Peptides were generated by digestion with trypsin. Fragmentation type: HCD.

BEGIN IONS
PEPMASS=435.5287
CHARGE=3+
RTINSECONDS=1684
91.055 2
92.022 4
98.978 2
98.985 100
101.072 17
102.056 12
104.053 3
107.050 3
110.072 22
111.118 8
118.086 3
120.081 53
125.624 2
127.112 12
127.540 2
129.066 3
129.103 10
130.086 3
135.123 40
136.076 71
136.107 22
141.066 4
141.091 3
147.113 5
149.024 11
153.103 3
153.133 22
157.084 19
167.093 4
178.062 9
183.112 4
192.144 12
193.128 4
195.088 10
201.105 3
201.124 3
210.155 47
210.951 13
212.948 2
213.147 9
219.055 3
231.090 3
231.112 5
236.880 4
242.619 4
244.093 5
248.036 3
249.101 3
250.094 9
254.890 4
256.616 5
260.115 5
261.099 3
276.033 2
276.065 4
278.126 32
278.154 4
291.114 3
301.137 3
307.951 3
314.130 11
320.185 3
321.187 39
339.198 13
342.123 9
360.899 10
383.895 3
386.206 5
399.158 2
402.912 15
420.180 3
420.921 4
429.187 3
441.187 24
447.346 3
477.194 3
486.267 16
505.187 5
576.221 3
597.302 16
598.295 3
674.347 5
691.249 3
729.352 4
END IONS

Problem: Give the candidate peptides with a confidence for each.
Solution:
1. M[+15.9949]GHYADQFEGK[+6.0201], probability 98%

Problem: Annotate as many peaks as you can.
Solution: 101.072 (imm(Q)), 102.056 (imm(E)), 104.053 (imm(M)), 110.072 (imm(H)), 120.081 (imm(F)), 135.123 (y1-H2O), 136.076 (imm(Y)), 136.107 (y1-NH3), 141.066 (b2-CH4SO), 153.133 (y1), 167.093 (internal GH-CO), 192.144 (y2-H2O), 193.128 (y2-NH3), 195.088 (internal GH), 210.155 (y2), 244.093 (b4-H2O^2), 278.126 (b3-CH4SO), 314.130 (a3), 321.187 (y3-H2O), 339.198 (y3), 342.123 (b3), 429.187 (internal GHYA), 441.187 (b4-CH4SO), 477.194 (a4), 486.267 (y4), 505.187 (b4), 576.221 (b5), 597.302 (y5-NH3), 691.249 (b6), 729.352 (y6)

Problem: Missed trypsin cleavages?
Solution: Zero missed sites.

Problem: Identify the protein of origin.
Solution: Pancreatic lipase-related protein 2 (Pnliprp2, P17892), residues 339 to 349.

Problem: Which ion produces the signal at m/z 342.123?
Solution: At m/z 342.123: b3, corresponding to the first 3 residues (MGH), charge 1+.

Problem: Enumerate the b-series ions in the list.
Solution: b3, b4, b5 and b6.